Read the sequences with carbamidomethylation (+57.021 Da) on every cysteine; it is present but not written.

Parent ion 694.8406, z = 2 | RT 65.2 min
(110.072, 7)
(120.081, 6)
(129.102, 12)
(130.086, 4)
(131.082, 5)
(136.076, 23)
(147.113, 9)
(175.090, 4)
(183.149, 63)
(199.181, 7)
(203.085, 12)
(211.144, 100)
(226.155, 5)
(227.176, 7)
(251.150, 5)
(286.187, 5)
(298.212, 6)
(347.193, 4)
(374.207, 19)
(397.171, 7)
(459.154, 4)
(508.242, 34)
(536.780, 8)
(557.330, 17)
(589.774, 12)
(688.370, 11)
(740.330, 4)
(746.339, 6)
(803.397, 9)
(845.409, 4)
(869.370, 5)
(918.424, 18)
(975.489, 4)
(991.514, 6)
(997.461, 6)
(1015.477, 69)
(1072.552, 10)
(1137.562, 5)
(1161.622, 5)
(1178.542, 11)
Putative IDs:
* PLYPDDMPLAEK, firm
Modifications: none | Calculated monoisotopic mass: 1387.6694 Da | Mass error: -1.9 ppm
Peak labels:
y1-H2O: 129.102
y1-NH3: 130.086
immonium Y: 136.076
y1: 147.113
a2: 183.149
b2: 211.144
y3: 347.193
b3: 374.207
int PDDM: 459.154
y9^2: 508.242
y5: 557.330
y10^2: 589.774
y6: 688.370
y7: 803.397
y8: 918.424
y9-H2O: 997.461
y9: 1015.477
y10: 1178.542

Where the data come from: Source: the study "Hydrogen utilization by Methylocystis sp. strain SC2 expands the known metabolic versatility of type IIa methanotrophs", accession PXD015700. The material is from Methylocystis hydrogenophila. Experimental condition: strain: SC2; material: cells. enzyme=trypsin. Spectrometer: Q Exactive.